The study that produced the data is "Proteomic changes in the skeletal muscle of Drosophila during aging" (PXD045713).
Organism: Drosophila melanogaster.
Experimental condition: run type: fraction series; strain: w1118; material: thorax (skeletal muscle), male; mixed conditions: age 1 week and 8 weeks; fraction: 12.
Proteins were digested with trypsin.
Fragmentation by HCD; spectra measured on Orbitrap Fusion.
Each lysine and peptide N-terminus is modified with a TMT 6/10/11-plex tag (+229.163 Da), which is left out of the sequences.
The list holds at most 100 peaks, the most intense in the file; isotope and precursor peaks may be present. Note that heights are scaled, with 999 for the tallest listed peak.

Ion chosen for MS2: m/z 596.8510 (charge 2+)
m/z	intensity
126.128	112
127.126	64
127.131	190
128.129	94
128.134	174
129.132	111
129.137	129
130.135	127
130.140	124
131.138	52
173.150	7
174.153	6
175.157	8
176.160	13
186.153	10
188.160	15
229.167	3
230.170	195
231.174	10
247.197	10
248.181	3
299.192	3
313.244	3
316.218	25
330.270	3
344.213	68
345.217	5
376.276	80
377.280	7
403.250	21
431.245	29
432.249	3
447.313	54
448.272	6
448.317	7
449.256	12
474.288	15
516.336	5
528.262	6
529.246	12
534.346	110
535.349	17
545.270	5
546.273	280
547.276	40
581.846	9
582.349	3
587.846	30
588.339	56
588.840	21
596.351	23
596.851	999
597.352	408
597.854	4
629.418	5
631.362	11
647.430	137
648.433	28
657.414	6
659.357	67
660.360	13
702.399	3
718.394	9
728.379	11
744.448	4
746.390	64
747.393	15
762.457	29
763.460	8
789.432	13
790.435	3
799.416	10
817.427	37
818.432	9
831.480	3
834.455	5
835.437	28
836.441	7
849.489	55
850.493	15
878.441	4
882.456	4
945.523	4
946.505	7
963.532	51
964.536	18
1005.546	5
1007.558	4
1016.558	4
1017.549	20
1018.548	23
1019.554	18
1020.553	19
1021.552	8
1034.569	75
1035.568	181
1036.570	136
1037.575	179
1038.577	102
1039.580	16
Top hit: NSDISAK
Match confidence: near certain
Formula: C45[13C]8H91N11[15N]2O17; Monoisotopic mass: 1191.6865 Da; Bond coverage: 6 of 6; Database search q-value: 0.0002; Neutral mass: 1191.687 Da; Order not fixed by the main ion series: none
What each peak is:
mz,ion
126.128,reporter
127.126,reporter
127.131,reporter
128.129,reporter
128.134,reporter
129.132,reporter
129.137,reporter
130.135,reporter
130.140,reporter
131.138,reporter
230.170,cleaved tag
231.174,cleaved tag 13C
316.218,a1+
344.213,b1+
345.217,b1+ 13C
376.276,y1+
377.280,y1+ 13C
403.250,a2+
431.245,b2+
432.249,b2+ 13C
447.313,y2+
448.317,y2+ 13C
516.336,y3-H2O+
528.262,b3-H2O+
529.246,b3-NH3+
534.346,y3+
535.349,y3+ 13C
546.273,b3+
547.276,b3+ 13C
587.846,prec-H2O++
588.339,prec-NH3++
588.840,prec-NH3++ 13C
596.851,prec++
597.352,prec++ 13C
597.854,prec++ 13C2
629.418,y4-H2O+
631.362,a4+
647.430,y4+
648.433,y4+ 13C
659.357,b4+
660.360,b4+ 13C
718.394,a5+
728.379,b5-H2O+
744.448,y5-H2O+
746.390,b5+
747.393,b5+ 13C
762.457,y5+
763.460,y5+ 13C
789.432,a6+
790.435,a6+ 13C
799.416,b6-H2O+
817.427,b6+
818.432,b6+ 13C
831.480,y6-H2O+
849.489,y6+
850.493,y6+ 13C